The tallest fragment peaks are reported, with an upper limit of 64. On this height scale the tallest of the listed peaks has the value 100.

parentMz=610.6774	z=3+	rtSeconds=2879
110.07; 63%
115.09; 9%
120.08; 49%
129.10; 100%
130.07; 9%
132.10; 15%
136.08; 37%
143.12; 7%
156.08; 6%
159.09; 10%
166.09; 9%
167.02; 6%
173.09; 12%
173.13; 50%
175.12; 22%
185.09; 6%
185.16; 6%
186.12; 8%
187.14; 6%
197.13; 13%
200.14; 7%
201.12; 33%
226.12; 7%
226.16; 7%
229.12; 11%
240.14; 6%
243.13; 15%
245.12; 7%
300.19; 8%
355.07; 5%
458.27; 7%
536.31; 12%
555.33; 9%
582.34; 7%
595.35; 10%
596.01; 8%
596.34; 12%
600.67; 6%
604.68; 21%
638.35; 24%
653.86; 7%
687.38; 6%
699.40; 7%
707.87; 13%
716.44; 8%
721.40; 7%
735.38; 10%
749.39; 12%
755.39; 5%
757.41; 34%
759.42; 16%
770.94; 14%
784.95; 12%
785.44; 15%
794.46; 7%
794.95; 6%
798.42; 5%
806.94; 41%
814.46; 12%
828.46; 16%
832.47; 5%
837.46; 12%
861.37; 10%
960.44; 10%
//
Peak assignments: 175.12 [y1 +R] | 458.27 [y4 +PVS] | 555.33 [y5 +P] | 759.42 [y7 +FG] | 201.12 [b2 +SL] | 300.19 [b3 +V] | 536.31 [b9++] | 638.35 [b11++ +FG] | 784.95 [b14++ +PPV] | 828.46 [b15++ +S] | 245.12 [y2-NH3] | 707.87 [y12-NH3++] | 757.41 [y13-NH3++] | 806.94 [y14-NH3++] | 173.13 [a2] | 604.68 [p-H2O+++] | 120.08 [F immonium]
Best hit: SLVVRTMQRFGPPVSR (confidence 0.90)
Modified residues: none | Chemical formula: C80H136N26O21S | Monoisotopic mass: 1829.0094 Da | Matched intensity: 39% | Cleavages seen: 7 of 15 | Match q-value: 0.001 | Measured neutral mass: 1829.010 Da | Order not fixed by the main ion series: S1-L2, V4-R9, F10-G11, P13-V14

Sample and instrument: The study covers Escherichia coli and Homo sapiens. Experimental condition: strain: A549; material: cells. Peptides analyzed as is, no protease digest. Note that the data were acquired on Orbitrap Exploris 480 with HCD fragmentation.